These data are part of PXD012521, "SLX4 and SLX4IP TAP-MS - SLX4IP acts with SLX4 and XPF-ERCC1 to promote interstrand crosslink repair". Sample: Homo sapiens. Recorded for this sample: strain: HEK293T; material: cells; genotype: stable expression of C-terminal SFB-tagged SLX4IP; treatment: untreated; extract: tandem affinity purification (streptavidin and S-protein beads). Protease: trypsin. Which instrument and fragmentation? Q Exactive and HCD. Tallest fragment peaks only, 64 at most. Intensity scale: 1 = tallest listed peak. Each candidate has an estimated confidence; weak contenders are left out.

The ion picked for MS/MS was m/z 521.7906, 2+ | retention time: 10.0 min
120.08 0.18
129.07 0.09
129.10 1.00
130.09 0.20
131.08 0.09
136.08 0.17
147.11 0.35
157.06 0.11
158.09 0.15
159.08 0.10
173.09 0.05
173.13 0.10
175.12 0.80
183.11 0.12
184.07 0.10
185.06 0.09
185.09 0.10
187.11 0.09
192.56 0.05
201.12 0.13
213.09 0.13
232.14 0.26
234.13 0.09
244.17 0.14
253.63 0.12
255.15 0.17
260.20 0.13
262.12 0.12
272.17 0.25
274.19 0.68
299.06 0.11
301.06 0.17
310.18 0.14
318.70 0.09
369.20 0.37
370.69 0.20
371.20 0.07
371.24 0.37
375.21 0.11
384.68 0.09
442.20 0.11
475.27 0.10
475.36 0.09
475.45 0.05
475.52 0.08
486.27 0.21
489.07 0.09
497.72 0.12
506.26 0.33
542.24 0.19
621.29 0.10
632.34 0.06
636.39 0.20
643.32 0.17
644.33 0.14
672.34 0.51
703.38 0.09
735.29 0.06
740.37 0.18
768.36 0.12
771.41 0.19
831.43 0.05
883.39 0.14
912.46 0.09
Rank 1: LSREDAPVR, 75%; alternatively something unlisted, 25%
Labelled peaks:
y1	175.12
y2	274.19
y3	371.24
b2	201.12
b4	486.27
b6	672.34
y1-NH3	158.09
y8-NH3	912.46
b2-H2O	183.11
a2	173.13